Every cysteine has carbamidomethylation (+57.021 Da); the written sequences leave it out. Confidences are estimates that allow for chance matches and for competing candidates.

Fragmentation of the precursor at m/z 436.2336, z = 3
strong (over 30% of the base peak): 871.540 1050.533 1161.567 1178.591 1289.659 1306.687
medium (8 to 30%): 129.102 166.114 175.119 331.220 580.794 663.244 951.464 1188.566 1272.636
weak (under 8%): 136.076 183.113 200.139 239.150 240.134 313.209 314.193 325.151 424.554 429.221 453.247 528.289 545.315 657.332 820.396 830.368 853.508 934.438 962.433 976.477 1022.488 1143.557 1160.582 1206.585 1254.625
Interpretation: KQVNYEVDRR (high)
Modifications: none; Calculated mass: 1305.6789 Da; Precursor error: +0.0 ppm; Bond coverage: 6 of 9; Protein: Acetyl-CoA carboxylase 1 (ACACA, Q13085); Location: 1338-1347; Species: Homo sapiens; Neutral mass: 1305.679 Da; Residues whose order the peaks leave open: N4-E6, V7-D8
Peaks accounted for: 136.076: imm Y; 166.114: y2(2+); 175.119: y1; 239.150: b2-H2O; 240.134: b2-NH3; 313.209: y2-H2O; 314.193: y2-NH3; 331.220: y2; 429.221: y3-NH3; 453.247: b4-NH3; 528.289: y4-NH3; 545.315: y4; 580.794: y9-H2O(2+); 657.332: y5-NH3; 820.396: y6-NH3; 934.438: y7-NH3; 951.464: y7; 976.477: b8; 1050.533: y8; 1160.582: y9-H2O; 1161.567: y9-NH3; 1178.591: y9; 1306.687: precursor

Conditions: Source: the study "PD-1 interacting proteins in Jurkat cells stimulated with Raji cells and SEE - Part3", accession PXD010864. Species: Homo sapiens. The sample: strain: Jurkat T cells with Raji B cells; material: cell lysate; extract: Strep-Tactin affinity purification of PD-1 complexes. Cleaved with trypsin. The instrument was Orbitrap Fusion Lumos. Peaks come from MaxQuant's processed lists, in which most multiply charged fragments are given as 1+.